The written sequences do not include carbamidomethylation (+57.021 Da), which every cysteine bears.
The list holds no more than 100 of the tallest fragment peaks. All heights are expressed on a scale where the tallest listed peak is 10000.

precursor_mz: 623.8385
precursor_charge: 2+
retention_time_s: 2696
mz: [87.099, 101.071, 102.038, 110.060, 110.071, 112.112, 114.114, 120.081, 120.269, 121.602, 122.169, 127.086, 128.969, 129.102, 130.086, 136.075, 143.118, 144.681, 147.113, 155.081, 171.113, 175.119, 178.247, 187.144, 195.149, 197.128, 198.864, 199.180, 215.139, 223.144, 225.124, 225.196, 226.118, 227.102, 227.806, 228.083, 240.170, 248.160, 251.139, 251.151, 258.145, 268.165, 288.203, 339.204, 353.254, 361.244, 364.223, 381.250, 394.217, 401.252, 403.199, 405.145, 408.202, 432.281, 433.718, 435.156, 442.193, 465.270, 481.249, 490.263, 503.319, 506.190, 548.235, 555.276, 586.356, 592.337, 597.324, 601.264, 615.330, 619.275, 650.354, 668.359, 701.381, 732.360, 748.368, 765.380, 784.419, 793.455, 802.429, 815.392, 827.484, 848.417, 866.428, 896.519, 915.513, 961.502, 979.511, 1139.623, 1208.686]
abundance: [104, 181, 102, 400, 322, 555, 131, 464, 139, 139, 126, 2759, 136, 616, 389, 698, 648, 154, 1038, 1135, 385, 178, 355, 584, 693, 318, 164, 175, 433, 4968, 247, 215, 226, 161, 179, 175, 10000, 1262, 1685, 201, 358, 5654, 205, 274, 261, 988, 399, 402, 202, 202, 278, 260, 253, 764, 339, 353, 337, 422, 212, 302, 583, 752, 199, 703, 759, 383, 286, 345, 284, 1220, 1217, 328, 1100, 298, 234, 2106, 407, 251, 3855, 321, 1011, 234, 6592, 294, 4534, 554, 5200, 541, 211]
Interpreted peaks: 147.11 is y1 +K; 248.16 is y2 +T; 361.24 is y3 +L; 432.28 is y4 +A; 503.32 is y5 +A; 650.35 is y6 +M(ox); 765.38 is y7 +D; 866.43 is y8 +T; 433.72 is y8++; 979.51 is y9 +I; 490.26 is y9++; 155.08 is b1 +(+26)-Q; 268.17 is b2 +I; 381.25 is b3 +I; 597.32 is b5 +TD; 815.39 is b7 +M(ox)A; 129.10 is y1-H2O; 130.09 is y1-NH3; 586.36 is y6-CH4SO; 701.38 is y7-CH4SO; 802.43 is y8-CH4SO; 848.42 is y8-H2O; 915.51 is y9-CH4SO; 961.50 is y9-H2O; 251.14 is b2-NH3; 364.22 is b3-NH3; 465.27 is b4-NH3; 127.09 is a1; 240.17 is a2; 353.25 is a3; 615.33 is prec-NH3++; 187.14 is internal IT-CO; 197.13 is internal IT-H2O; 215.14 is internal IT; 403.20 is internal M(ox)AAL; 405.15 is internal DM(ox)AA; 435.16 is internal TDM(ox)A; 101.07 is imm Q
Leading candidate: (+26)-QIITDM(ox)AALTK, 85%; alternatively anything else, 15%
Modified residues: an acetaldehyde adduct on the N-terminus and oxidation on M6
Theoretical neutral mass: 1245.6639 Da
Precursor error: -1.1 ppm
Backbone bonds with an ion: 10 of 10

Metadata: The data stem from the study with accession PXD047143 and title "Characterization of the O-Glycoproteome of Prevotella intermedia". Source organism: Prevotella intermedia ATCC 25611 = DSM 20706. The sample: strain: ATCC 25611. The digest was prepared with trypsin. Recorded on Orbitrap Fusion Lumos.